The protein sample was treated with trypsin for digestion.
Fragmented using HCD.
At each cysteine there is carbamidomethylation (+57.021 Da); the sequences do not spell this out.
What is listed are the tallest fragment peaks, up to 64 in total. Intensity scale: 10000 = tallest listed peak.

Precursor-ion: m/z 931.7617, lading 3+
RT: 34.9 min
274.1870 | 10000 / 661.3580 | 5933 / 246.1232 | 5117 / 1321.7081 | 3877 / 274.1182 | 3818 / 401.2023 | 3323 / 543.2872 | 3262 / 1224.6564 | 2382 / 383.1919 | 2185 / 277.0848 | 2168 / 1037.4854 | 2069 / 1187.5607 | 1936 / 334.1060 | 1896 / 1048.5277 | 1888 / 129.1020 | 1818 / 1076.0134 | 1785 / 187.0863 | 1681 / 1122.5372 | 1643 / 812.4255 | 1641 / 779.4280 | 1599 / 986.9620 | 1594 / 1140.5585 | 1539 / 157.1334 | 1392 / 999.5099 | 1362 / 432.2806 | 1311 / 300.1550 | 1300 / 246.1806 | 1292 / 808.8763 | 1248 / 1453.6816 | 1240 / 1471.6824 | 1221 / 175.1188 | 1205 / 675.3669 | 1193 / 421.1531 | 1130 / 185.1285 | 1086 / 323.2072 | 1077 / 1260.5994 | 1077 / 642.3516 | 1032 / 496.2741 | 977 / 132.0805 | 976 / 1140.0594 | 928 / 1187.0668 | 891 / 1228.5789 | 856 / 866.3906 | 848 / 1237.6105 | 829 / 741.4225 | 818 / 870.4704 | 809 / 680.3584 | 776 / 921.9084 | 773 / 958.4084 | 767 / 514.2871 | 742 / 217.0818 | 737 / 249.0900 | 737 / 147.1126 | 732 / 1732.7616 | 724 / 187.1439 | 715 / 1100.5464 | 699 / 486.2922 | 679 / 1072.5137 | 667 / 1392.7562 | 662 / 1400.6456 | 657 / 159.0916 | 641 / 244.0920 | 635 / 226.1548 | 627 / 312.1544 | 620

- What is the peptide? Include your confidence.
  1) SWM(ox)EGLTLQDYSEHCKHNESVVK (firm, 99%)

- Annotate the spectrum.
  {"129.1020": "y1-H2O", "147.1126": "y1", "159.0916": "imm. W", "246.1232": "a2", "246.1806": "y2", "274.1182": "b2", "334.1060": "internal-M(ox)EG", "421.1531": "b3", "432.2806": "y4", "675.3669": "y6", "808.8763": "y13++", "812.4255": "y7", "866.3906": "y14++", "921.9084": "y15-NH3++", "986.9620": "y16++", "1037.4854": "y17++", "1100.5464": "y9", "1122.5372": "y19++", "1187.0668": "y20++", "1187.5607": "y20++ isotope", "1237.6105": "y10", "1453.6816": "y12"}
Probable co-eluting peptide: ALDTLKGDEEAGAEAPPKEEVVPGDVR (3+), giving y1 175.1188, b2 185.1285, y2 274.1870, b3 300.1550, b4 401.2023, b5 514.2871, y5 543.2872, y6 642.3516, y7 741.4225, y8 870.4704, y9 999.5099, b10 1072.5137, y11 1224.6564, y12 1321.7081, b14 1400.6456, b15 1471.6824